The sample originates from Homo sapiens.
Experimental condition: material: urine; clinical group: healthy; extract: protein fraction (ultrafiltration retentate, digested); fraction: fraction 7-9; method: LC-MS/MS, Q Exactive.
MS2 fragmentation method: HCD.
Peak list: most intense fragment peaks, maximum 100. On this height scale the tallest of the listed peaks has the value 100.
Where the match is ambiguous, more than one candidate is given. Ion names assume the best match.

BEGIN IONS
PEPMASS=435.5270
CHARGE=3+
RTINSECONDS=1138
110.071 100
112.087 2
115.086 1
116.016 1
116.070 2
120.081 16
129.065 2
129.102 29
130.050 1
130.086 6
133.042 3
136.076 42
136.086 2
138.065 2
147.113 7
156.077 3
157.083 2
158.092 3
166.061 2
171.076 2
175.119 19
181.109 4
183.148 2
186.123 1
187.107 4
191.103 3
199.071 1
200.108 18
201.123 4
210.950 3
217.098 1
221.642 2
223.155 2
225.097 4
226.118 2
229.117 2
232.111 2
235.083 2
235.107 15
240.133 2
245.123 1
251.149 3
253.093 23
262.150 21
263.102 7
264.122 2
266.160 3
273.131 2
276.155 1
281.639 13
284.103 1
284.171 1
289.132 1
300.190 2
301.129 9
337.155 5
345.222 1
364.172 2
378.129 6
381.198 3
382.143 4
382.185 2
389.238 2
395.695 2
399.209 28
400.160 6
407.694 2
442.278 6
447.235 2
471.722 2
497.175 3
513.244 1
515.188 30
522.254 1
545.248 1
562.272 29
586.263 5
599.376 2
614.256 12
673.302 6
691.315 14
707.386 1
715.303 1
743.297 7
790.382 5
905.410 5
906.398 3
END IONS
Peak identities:
* 110.07 = imm H
* 112.09 = imm R-NH3
* 120.08 = imm F
* 136.08 = imm Y
* 158.09 = y1-NH3
* 175.12 = y1
* 191.10 = y3-H2O++
* 200.11 = y3++
* 201.12 = int(VE-CO)
* 225.10 = a2
* 229.12 = int(VE)
* 235.08 = b2-H2O
* 235.11 = int(DF-CO)
* 245.12 = y2-NH3
* 253.09 = b2
* 262.15 = y2
* 263.10 = int(DF)
* 281.64 = y4++
* 301.13 = int(YH)
* 337.16 = y5-H2O++
* 378.13 = int(DFD)
* 381.20 = y3-H2O
* 382.19 = y3-NH3
* 395.70 = y6++
* 399.21 = y3
* 400.16 = b3
* 497.18 = b4-H2O
* 515.19 = b4
* 545.25 = y4-NH3
* 562.27 = y4
* 586.26 = a5
* 614.26 = b5
* 673.30 = y5-H2O
* 691.32 = y5
* 715.30 = a6
* 743.30 = b6
* 790.38 = y6
* 905.41 = y7
Ranking:
* HDFDVEYHSR	very high, 99%
Modified residues: none; Mass error: +0.8 ppm; Intensity explained: 78%; Organism: Homo sapiens; Observed mass: 1303.559 Da; Residues whose order the peaks leave open: H1-D2